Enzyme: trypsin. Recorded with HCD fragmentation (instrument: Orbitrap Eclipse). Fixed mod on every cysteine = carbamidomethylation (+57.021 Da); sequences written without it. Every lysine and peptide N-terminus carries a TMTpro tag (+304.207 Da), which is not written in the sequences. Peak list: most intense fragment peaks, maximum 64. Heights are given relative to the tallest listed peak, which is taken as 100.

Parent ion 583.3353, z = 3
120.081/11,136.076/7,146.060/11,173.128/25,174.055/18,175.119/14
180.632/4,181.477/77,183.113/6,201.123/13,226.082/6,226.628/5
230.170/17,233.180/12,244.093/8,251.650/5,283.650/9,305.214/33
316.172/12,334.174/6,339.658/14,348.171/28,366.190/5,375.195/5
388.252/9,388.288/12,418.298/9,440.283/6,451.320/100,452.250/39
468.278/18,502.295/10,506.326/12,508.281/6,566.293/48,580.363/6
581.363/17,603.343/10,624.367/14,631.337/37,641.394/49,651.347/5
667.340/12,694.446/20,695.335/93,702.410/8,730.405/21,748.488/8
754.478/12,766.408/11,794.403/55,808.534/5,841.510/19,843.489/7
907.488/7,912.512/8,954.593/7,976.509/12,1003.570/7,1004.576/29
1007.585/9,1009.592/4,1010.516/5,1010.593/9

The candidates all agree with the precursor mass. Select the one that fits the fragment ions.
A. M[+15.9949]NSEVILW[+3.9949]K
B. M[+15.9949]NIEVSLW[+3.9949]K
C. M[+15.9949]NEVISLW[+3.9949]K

C
Count the b and y ions that match: 5 for A, 7 for B and 10 for C.

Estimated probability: 90%
Matched peaks:
- int IS-28, 173.128
- int IS-18, 183.113
- int IS, 201.123
- int NE-18, 226.082
- int NE, 244.093
- whole tag, 305.214
- y1, 451.320
- b1, 452.250
- b2-64, 502.295
- b2, 566.293
- y2-17, 624.367
- b3-64, 631.337
- y2, 641.394
- a3, 667.340
- b3, 695.335
- b4-64, 730.405
- y3, 754.478
- a4, 766.408
- b4, 794.403
- y4, 841.510
- b5-64, 843.489
- b5, 907.488
- y5, 954.593
- b6-18, 976.509